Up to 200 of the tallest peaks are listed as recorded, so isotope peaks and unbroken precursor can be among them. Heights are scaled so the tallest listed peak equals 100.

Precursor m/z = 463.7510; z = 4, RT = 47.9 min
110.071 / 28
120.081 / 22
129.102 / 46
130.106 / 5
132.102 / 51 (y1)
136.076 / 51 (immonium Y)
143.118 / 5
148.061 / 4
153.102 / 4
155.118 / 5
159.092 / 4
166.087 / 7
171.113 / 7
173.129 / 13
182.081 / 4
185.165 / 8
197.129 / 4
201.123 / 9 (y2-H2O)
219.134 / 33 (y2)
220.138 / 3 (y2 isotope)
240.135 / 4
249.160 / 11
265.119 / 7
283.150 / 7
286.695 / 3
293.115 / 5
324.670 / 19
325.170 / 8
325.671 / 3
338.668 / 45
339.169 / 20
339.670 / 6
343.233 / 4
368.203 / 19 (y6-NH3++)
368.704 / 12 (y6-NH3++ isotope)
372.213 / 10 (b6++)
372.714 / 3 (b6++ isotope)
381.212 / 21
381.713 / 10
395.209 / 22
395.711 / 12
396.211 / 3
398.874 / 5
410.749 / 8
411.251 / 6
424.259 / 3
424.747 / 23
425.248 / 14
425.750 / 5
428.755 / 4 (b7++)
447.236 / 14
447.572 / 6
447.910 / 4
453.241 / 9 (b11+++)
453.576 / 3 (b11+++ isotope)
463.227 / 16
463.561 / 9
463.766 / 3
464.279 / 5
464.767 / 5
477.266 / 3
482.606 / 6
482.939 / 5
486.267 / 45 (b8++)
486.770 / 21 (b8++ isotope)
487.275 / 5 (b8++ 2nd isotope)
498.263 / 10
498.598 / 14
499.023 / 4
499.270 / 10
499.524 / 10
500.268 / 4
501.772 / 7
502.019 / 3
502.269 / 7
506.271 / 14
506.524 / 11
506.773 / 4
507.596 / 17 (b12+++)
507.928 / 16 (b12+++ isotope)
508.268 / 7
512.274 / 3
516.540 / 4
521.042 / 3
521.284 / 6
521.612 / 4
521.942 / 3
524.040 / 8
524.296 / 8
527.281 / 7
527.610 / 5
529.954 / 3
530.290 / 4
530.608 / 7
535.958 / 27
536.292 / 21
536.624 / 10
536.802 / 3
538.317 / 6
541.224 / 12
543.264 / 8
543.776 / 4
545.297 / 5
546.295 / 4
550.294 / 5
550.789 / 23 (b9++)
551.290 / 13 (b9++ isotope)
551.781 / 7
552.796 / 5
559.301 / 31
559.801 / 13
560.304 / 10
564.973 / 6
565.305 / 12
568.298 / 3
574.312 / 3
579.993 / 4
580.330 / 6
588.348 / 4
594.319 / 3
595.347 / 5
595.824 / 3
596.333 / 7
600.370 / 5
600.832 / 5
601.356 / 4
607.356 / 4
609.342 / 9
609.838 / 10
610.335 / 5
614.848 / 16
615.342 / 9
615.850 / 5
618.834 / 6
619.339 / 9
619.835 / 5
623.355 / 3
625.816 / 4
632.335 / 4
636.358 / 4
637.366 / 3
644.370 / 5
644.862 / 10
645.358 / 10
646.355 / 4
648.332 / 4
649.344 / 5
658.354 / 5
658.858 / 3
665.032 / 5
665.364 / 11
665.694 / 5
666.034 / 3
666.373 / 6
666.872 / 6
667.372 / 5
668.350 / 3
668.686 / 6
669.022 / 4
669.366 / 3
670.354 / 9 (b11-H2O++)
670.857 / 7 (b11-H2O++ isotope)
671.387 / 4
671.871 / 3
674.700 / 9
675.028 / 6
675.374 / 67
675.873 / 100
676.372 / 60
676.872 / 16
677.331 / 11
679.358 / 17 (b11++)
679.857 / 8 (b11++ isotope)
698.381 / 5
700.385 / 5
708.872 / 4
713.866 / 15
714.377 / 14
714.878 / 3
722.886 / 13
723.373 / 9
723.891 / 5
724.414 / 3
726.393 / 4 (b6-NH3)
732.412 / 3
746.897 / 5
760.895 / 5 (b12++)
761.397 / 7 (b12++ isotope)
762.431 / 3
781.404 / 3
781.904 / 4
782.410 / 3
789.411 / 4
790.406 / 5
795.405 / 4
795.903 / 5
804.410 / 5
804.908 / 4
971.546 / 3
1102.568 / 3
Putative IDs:
* RRTVTEIDEKEYISL - 0.99
Modifications: none
Formula: C80H134N22O28
Precursor mass error: +0.6 ppm
Cleavages seen: 8 of 14
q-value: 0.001
Protein's organism: Homo sapiens
Observed mass: 1850.975 Da

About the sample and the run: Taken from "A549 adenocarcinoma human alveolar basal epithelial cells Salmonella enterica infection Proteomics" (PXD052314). Species in the dataset: Escherichia coli and Homo sapiens. The sample: strain: A549; material: cells. Undigested sample; no protease applied. Data were collected with HCD fragmentation on Orbitrap Exploris 480.